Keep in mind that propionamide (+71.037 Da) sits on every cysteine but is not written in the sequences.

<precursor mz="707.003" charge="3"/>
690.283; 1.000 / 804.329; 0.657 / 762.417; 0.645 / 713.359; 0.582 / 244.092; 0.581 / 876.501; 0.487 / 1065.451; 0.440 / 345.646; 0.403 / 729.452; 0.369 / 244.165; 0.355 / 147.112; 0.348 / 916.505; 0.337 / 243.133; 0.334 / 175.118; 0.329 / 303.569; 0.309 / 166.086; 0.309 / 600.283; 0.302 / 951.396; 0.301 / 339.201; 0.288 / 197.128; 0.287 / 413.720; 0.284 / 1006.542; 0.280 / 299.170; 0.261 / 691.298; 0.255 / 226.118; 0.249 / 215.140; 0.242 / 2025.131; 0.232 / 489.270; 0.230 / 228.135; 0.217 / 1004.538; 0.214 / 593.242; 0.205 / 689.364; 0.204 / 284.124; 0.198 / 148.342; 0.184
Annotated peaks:
175.118	y1
593.242	y4
690.283	y5
345.646	y5++
804.329	y6
951.396	y7
1065.451	y8
600.283	b5
713.359	b6
339.201	internal-PQI
What it could be:
  VM[Oxidation]QPQILEVNFNPDCER (very strong)
PTMs: oxidation on M2
Calculated monoisotopic mass: 2117.9874 Da
Matched intensity: 38%
Bond coverage: 8 of 16
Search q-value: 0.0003
From protein: Tubulin tyrosine ligase like 12 (TTLL12, Q08E58)

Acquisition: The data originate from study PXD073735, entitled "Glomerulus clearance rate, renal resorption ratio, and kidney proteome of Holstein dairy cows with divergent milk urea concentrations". Origin (species): Bos taurus. The sample: strain: German Holstein; material: kidney cortex and medulla; medium: total mixed ration, 15% crude protein. Enzymatic digestion was performed using trypsin. Instrument of acquisition: Q Exactive HF.